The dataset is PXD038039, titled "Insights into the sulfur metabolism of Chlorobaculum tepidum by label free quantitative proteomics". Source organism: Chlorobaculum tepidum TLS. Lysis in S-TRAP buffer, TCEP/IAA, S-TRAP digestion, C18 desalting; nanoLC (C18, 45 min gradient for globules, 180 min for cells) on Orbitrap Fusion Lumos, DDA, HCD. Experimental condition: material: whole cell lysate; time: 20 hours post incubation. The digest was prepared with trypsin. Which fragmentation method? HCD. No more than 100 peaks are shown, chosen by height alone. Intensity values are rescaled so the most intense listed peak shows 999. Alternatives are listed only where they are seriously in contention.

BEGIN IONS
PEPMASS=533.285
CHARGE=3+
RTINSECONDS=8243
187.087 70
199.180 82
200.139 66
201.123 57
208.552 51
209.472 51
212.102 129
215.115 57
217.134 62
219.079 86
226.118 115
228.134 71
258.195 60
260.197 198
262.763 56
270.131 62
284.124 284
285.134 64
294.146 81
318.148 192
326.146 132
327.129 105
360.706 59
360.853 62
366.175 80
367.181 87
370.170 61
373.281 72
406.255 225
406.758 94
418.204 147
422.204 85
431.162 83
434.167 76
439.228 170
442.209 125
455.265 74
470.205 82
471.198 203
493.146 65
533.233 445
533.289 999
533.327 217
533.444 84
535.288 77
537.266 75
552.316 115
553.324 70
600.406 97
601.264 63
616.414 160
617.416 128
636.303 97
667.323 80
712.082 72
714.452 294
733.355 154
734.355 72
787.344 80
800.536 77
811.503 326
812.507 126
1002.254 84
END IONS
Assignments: 260.197 y2 +IK, 373.281 y3 +L, 600.406 y5 +NL, 714.452 y6 +N, 811.503 y7 +P, 406.255 y7++, 318.148 b3 +VAM[+15.9949], 601.264 b6 +PAD, 787.344 b7 +W, 537.266 b6-CH4SO, 533.289 p+++, 284.124 PAD internal, 326.146 PNN internal, 431.162 M[+15.9949]PAD internal, 439.228 PNNL internal, 470.205 PADW internal, 552.316 PNNLL internal, 406.758 y7++ M+1, 553.324 PNNLL internal M+1, 812.507 y7 M+1
Matches:
#1 VAM[+15.9949]PADWPNNLLIK - 99%
Modifications: oxidation on M3; Elemental formula: C73H116N18O20S; Matched intensity: 47%; Organism: Chlorobaculum tepidum
Another precursor seems to contribute: HFADPVEAITVLKR/3 at m/z 532.63, with 285.134 b2, 471.198 b4, 616.414 y5, 667.323 b6, 800.536 y7